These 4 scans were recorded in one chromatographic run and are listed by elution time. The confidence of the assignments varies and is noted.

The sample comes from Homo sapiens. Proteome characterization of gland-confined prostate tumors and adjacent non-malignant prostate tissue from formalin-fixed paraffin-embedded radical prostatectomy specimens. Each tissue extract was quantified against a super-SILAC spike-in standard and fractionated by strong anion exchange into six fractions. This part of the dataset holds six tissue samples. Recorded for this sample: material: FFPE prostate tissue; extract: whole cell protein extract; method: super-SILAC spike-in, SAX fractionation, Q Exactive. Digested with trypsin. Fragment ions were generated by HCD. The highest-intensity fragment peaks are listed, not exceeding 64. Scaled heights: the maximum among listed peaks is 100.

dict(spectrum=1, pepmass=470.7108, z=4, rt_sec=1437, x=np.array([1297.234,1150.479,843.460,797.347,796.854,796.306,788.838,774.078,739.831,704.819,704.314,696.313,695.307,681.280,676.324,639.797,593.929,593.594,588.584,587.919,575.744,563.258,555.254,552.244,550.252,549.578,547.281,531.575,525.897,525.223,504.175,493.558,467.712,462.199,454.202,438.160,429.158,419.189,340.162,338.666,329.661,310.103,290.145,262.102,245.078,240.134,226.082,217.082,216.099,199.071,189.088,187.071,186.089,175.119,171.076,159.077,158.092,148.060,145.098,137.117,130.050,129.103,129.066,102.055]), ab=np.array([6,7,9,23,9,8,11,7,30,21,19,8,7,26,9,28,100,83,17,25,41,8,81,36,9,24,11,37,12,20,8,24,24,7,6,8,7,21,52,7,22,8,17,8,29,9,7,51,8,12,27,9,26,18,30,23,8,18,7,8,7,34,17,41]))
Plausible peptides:
* TN[Deamidated]ANAEKTDEEEKEDR	70%
* TNAN[Deamidated]AEKTDEEEKEDR	20%
Protein: ATP-dependent RNA helicase DDX19B (DDX19B, Q9UMR2)
Measured neutral mass: 1878.814 Da
Labelled peaks (best match): y1 175.119, y2 290.145, y3 419.189, y4 547.281, y5 676.324, y5++ 338.666, y7++ 467.712, y8++ 525.223, y9 1150.479, y9++ 575.744, y10++ 639.797, y11++ 704.314, y12++ 739.831, y12+++ 493.558, y13++ 796.854, y13+++ 531.575, y14+++ 555.254, y15+++ 593.594, b2 217.082, y1-NH3 158.092, y5-H2O++ 329.661, y11-H2O++ 695.307, b2-H2O 199.071, a2 189.088, internal N[Deamidated]A-CO 159.077, internal AN 186.089, internal N[Deamidated]A 187.071, internal DE 245.078, imm E 102.055, y15+++ isotope 593.929, y11++ isotope 704.819

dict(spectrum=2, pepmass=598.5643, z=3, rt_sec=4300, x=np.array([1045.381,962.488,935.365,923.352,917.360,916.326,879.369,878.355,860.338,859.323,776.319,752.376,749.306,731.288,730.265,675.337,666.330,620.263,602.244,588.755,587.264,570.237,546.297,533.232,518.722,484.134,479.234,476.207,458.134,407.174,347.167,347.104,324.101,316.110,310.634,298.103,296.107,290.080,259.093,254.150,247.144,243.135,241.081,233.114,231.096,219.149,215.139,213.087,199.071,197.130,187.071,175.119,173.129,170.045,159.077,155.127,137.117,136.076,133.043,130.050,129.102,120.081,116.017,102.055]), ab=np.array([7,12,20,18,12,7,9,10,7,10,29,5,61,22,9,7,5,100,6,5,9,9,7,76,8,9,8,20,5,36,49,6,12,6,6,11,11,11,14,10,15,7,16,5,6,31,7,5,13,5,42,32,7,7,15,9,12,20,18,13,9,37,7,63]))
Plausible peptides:
* FVC[Carbamidomethyl]YC[Carbamidomethyl]EGEESGEGDR	99%
Chemical formula: C72H104N20O30S2
Protein: Protein PAXX (PAXX, Q9BUH6)
Measured neutral mass: 1792.671 Da
Labelled peaks: y1 175.119, y3 347.167, y4 476.207, y5 533.232, y6 620.263, y6++ 310.634, y7 749.306, y8 878.355, y9 935.365, b2 247.144, b3 407.174, b4 570.237, b5 730.265, b6 859.323, b7 916.326, b8 1045.381, y6-H2O 602.244, y7-H2O 731.288, y8-H2O 860.338, y9-H2O 917.360, a2 219.149, internal EG-CO 159.077, internal EG 187.071, internal EE-CO 231.096, internal EE-H2O 241.081, internal EE 259.093, internal C[Carbamidomethyl]E 290.080, internal C[Carbamidomethyl]Y-CO 296.107, internal C[Carbamidomethyl]Y 324.101, internal C[Carbamidomethyl]EG 347.104, internal C[Carbamidomethyl]YC[Carbamidomethyl] 484.134, imm E 102.055, imm F 120.081, imm C(cam) 133.043, imm Y 136.076

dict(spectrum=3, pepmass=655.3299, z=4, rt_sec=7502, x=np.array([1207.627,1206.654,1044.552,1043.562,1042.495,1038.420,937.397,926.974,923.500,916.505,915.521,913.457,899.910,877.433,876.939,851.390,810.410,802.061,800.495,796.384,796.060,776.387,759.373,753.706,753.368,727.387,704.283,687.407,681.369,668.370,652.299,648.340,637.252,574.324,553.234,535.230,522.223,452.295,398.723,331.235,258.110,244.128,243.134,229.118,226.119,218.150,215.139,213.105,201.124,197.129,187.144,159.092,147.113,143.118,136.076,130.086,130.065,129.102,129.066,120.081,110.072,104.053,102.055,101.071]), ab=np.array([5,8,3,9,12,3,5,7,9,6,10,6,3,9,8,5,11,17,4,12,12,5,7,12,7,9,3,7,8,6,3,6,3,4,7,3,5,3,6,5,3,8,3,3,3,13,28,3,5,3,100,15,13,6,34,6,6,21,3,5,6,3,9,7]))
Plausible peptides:
* TLEQTGHVSSENKYQ[Deamidated]DILNEIAK	90%
* TLEQTGHVSSEN[Deamidated]KYQDILNEIAK	10%
Chemical formula: C112H180N30O42
Protein: Ras GTPase-activating-like protein IQGAP2 (IQGAP2, Q13576)
Measured neutral mass: 2617.290 Da
Labelled peaks (best match): y1 147.113, y2 218.150, y3 331.235, y5 574.324, y6 687.407, y7 800.495, y8 915.521, y9 1044.552, y10 1207.627, y11++ 668.370, y15++ 876.939, y21+++ 802.061, b2 215.139, y1-H2O 129.102, y1-NH3 130.086, y2-NH3 201.124, b2-H2O 197.129, a2 187.144, internal DI 229.118, internal LE 243.134, internal EQ 258.110, imm Q 101.071, imm E 102.055, imm H 110.072, imm Y 136.076, y15++ isotope 877.433

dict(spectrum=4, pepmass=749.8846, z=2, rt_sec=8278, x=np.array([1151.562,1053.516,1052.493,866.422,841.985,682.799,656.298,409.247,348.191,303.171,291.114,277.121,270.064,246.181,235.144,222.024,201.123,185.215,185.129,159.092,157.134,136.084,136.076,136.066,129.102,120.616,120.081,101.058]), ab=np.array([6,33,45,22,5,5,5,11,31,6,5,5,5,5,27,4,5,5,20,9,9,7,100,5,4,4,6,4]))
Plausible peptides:
* LAYVWNN[Deamidated]DIYVK	50%
* LAYVWN[Deamidated]NDIYVK	45%
Protein: Dipeptidyl peptidase 4 (DPP4, P27487)
Measured neutral mass: 1497.755 Da
Labelled peaks (best match): y2 246.181, y3 409.247, y7 866.422, y8 1052.493, y9 1151.562, b2 185.129, b3 348.191, y1-H2O 129.102, a2 157.134, imm Y 136.076, imm W 159.092